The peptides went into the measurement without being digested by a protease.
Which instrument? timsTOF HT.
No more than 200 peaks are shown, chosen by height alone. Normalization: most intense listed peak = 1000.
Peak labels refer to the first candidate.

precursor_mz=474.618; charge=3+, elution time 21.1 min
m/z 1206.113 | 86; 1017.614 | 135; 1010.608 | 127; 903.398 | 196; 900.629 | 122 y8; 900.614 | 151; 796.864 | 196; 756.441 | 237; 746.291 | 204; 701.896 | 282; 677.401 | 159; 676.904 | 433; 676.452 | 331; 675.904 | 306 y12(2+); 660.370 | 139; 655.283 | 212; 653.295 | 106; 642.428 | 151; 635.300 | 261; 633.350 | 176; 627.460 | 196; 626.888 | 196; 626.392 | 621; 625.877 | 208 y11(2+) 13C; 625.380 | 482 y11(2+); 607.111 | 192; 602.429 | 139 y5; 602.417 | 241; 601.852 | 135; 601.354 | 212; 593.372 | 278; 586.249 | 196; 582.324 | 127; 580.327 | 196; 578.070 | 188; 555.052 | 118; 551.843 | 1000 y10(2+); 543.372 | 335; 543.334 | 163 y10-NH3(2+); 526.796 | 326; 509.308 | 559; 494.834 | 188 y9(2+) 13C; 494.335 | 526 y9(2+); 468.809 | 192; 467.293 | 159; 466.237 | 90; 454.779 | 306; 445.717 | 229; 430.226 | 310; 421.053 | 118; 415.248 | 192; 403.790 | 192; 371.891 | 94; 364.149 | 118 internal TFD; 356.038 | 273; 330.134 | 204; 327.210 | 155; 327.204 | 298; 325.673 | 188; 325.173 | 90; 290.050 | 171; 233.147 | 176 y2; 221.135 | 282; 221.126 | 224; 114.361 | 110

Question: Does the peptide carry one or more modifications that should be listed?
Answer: No, nothing to report.

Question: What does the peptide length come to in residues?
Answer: Length: 13 residues.

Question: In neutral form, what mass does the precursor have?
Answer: 1420.832 Da, obtained as 3 × (m/z − 1.00728).

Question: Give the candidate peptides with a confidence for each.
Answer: ATFDSKVAKKLTL
Certainty: very high